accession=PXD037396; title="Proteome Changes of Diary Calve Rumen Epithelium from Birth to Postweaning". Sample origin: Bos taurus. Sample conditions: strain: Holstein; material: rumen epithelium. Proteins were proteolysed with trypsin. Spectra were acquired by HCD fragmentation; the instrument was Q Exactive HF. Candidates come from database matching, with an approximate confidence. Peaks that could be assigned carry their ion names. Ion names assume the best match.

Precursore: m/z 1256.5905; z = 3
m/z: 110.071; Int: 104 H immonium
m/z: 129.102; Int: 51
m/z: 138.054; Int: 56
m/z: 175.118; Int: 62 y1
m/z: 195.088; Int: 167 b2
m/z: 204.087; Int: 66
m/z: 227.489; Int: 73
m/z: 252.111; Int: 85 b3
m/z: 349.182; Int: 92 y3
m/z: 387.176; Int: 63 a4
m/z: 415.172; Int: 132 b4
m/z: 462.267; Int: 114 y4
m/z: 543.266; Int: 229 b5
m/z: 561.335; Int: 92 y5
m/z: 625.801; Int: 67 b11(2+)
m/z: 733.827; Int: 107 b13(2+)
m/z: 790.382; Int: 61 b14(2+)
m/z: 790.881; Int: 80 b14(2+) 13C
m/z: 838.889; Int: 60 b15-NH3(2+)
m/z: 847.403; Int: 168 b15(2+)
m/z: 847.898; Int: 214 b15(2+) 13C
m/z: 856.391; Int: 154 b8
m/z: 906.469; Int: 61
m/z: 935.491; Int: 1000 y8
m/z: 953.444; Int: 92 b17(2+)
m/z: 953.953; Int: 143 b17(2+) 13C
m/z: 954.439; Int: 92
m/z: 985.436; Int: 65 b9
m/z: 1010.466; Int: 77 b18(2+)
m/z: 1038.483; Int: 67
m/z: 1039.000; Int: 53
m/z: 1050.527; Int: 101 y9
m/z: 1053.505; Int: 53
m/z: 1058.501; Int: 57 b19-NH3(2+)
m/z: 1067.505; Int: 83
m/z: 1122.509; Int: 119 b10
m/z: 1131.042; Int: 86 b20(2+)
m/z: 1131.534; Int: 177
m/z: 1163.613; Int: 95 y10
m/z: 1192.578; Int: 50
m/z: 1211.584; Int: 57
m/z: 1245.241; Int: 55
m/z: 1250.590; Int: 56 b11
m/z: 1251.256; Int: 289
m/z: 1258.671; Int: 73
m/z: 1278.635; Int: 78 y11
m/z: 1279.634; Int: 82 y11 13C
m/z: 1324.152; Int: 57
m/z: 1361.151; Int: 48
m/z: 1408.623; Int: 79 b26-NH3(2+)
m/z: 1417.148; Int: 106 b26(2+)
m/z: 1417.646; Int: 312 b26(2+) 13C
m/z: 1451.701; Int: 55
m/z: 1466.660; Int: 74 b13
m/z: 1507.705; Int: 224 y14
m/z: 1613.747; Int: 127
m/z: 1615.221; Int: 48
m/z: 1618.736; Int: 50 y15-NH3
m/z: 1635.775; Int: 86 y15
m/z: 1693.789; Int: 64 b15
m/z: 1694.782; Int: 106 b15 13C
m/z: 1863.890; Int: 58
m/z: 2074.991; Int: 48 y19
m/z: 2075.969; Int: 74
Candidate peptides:
- HGGYKPTDEHKTDLNPDNLQGGDDLDPNYVLSSR (confidence 99%)
Mods: none; Chemical formula: C160H243N47O59; Precursor mass error: +1.0 ppm; Explained intensity: 74%; Bond coverage: 23 of 33; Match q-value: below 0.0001; Protein: Creatine kinase B-type (CKB, Q5EA61); Measured neutral mass: 3766.750 Da; Residues whose order the peaks leave open: H1-G2, P6-D8, T12-D13, P16-D17, G21-D23, P27-Y29